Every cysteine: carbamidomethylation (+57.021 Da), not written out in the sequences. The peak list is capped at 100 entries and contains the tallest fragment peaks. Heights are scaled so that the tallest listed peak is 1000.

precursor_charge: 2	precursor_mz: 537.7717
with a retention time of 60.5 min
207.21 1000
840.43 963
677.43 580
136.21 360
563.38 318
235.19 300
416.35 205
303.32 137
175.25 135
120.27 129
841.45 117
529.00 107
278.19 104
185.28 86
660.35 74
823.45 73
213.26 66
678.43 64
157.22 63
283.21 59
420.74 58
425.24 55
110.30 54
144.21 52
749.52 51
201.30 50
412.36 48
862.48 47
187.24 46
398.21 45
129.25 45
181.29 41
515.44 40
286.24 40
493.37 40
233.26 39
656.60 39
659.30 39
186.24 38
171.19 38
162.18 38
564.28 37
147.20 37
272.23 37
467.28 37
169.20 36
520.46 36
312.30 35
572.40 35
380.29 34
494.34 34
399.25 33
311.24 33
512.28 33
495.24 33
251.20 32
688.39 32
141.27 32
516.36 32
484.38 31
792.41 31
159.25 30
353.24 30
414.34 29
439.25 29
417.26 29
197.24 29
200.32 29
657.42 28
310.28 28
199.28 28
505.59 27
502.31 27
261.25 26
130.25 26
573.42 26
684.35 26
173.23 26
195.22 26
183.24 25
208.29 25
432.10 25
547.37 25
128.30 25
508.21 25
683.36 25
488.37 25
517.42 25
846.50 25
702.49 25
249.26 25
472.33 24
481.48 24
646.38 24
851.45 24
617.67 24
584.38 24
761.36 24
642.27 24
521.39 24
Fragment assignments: 120.27 [F immonium] | 136.21 [Y immonium] | 157.22 [y1-H2O] | 175.25 [y1] | 207.21 [a2] | 235.19 [b2] | 286.24 [y2-NH3] | 303.32 [y2] | 380.29 [b3-H2O] | 398.21 [b3] | 416.35 [y3] | 417.26 [y3 isotope] | 512.28 [b4] | 529.00 [p-H2O^2] | 563.38 [y4] | 564.28 [y4 isotope] | 642.27 [b5-NH3] | 659.30 [b5] | 677.43 [y5] | 678.43 [y5 isotope] | 823.45 [y6-NH3] | 840.43 [y6] | 841.45 [y6 isotope]
Best hit: SFYNFIQR, probability 0.99
Monoisotopic mass: 1073.5294 Da | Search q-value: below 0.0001 | Protein: Uncharacterized protein (SPN3US_0021, G5DEB4) | Location: 335-342 | Species: Salmonella phage | Precursor neutral mass: 1073.529 Da | Residues the ladder does not order: S1-F2

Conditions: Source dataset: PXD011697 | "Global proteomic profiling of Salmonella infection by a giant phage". Material from Salmonella phage SPN3US was analysed. Sample details: material: cells; medium: M9CA medium with glucose. For digestion, trypsin was used. Instrument = Orbitrap Fusion Lumos. The fragment scans are low resolution (about ±0.5 m/z).